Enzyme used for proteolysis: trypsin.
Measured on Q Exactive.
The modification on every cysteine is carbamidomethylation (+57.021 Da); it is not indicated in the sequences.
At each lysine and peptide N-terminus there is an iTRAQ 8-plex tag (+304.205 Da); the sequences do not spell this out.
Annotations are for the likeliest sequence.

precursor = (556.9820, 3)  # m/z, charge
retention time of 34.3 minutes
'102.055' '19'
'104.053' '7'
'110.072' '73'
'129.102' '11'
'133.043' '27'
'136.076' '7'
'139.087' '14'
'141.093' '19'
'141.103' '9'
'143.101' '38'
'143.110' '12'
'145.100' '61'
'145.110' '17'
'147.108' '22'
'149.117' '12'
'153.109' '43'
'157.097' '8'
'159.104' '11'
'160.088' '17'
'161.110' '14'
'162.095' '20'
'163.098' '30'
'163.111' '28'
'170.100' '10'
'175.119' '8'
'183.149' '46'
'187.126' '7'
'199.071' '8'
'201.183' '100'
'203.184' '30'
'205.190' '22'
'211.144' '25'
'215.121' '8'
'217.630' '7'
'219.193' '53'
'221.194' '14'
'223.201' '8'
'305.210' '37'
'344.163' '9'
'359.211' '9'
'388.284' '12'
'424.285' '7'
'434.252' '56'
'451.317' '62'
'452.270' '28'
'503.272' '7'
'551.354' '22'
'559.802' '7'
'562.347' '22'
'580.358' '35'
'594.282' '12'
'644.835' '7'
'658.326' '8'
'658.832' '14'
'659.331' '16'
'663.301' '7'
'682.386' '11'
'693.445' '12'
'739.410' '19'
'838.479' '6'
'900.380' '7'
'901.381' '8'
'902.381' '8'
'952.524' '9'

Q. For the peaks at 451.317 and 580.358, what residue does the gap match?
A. The spacing of 129.041 matches glutamate (E), whose residue mass is 129.043.

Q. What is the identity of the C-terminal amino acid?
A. Lysine, written K.

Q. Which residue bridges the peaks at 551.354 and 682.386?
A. A difference of 131.032 is observed; it matches methionine (M), residue mass 131.040.

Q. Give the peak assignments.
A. immonium E 102.055, immonium M 104.053, immonium H 110.072, cleaved tag 305.210, y(3)++ 359.211, a(1) 424.285, y(1) 451.317, b(2) 551.354, y(7)++ 559.802, y(2)-H2O 562.347, y(2) 580.358, b(3) 682.386, b(4) 739.410, b(5) 838.479, b(6) 952.524

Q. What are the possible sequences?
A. FVMGVNHEK, very strong, 99%

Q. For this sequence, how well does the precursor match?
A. m/z calculated: 556.9832. Resulting error: -2.2 ppm.

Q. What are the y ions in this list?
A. y1, y2, y3 and y7.

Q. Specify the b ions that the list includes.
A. b2, b3, b4, b5 and b6.

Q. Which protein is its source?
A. Glyceraldehyde-3-phosphate dehydrogenase (GAPDH, P04406), residues 131 to 139.